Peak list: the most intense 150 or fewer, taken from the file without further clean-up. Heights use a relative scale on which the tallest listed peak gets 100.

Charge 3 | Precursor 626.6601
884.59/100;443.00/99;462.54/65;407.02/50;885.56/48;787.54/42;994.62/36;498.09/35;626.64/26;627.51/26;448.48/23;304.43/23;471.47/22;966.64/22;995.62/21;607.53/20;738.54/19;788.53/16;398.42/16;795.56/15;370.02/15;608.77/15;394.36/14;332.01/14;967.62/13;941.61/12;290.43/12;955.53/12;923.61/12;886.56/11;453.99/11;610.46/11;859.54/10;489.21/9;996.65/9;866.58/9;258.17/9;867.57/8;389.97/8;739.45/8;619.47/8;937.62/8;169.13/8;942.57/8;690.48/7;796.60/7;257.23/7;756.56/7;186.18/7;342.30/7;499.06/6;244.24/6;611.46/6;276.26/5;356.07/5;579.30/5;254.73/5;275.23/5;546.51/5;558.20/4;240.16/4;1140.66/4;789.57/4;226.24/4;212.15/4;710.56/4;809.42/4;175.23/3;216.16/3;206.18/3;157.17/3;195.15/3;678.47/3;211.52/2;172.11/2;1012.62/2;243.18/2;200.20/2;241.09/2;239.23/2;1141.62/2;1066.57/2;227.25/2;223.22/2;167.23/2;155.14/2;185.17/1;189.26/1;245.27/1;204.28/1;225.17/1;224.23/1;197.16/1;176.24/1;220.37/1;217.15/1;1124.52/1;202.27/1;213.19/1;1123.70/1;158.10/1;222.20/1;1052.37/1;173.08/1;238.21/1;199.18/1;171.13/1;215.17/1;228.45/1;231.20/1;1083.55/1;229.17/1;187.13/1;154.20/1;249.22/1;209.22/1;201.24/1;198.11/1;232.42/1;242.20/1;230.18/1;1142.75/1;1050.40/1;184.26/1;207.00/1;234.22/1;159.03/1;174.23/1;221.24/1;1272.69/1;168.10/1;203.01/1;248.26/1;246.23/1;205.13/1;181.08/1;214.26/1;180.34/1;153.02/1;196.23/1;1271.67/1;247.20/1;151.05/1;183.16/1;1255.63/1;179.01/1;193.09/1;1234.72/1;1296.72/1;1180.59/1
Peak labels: 275.23 y2 +QK, 619.47 y5 +TNE, 690.48 y6 +A, 787.54 y7 +P, 394.36 y7++, 884.59 y8 +P, 443.00 y8++, 955.53 y9 +A, 1140.66 y11 +GQ, 342.30 b2 +RK(cam), 607.53 b5 +PPA, 304.43 b5++, 738.54 b6 +M, 370.02 b6++, 795.56 b7 +G, 398.42 b7++, 923.61 b8 +Q, 462.54 b8++, 994.62 b9 +A, 498.09 b9++, 546.51 b10++ +P, 257.23 y2-H2O, 258.17 y2-NH3, 937.62 y9-H2O, 710.56 a6, 866.58 b16++ or y8-H2O, 739.45 b6 iso1, 788.53 y7 iso1, 796.60 b7 iso1, 885.56 y8 iso1, 995.62 b9 iso1, 1141.62 y11 iso1
Suggested sequence: RK(cam)PPAMGQAPPATNEQK
Posterior probability: 0.75
Observed mass: 1876.958 Da

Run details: Sample origin: Homo sapiens. The sample: strain: HEK293T; material: cells; treatment: tandem affinity purification with SFB-TLK1 bait; extract: streptavidin and S-protein affinity purified complexes. Proteins were proteolysed with trypsin. Source instrument: Orbitrap Fusion Lumos. Expect fragment mass errors of up to 0.5 m/z.